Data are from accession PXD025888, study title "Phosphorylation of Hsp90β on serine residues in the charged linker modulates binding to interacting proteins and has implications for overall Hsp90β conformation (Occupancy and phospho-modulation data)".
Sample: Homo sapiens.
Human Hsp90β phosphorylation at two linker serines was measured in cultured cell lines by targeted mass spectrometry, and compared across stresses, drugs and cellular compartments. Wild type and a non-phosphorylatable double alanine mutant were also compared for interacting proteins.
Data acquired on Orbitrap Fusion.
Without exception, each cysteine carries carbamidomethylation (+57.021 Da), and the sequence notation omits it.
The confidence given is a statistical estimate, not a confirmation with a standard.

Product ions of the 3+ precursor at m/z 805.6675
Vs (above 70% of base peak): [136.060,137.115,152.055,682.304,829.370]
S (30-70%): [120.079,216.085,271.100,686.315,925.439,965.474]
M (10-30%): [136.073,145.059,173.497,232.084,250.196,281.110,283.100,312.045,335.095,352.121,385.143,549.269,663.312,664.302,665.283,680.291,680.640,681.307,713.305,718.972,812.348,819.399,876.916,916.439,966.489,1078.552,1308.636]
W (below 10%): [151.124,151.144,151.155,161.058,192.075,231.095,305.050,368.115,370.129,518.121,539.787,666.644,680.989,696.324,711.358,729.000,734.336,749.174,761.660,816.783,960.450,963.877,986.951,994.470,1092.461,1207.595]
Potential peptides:
#1 SGS[+79.9663]SS[+79.9663]PDSEITELK[+8.0142]FPSINHD (prob. 0.40)
#2 SGSS[+79.9663]S[+79.9663]PDSEITELK[+8.0142]FPSINHD (prob. 0.40)
#3 SGS[+79.9663]S[+79.9663]SPDSEITELK[+8.0142]FPSINHD (prob. 0.10)
#4 S[+79.9663]GSSS[+79.9663]PDSEITELK[+8.0142]FPSINHD (prob. 0.05)
Localization is not certain.
Measured neutral mass: 2413.981 Da
Labelled peaks for the leading candidate: F immonium at 120.079, b2 at 145.059, TE internal at 231.095, LK[+8.0142] internal at 250.196, y2 at 271.100, b3 at 312.045, y3-NH3 at 368.115, y3 at 385.143, y9^2 at 539.787, PSINH internal at 549.269, y6-H2O at 664.302, y6-NH3 at 665.283, y6 at 682.304, y12^2 at 711.358, y7-NH3 at 812.348, y14^2 at 819.399, y7 at 829.370, y15^2 at 876.916, y16-H2O^2 at 916.439, y16^2 at 925.439, y8 at 965.474, y8 M+1 at 966.489, y9 at 1078.552, b20-H3PO4^2 at 1092.461, y10 at 1207.595, y11 at 1308.636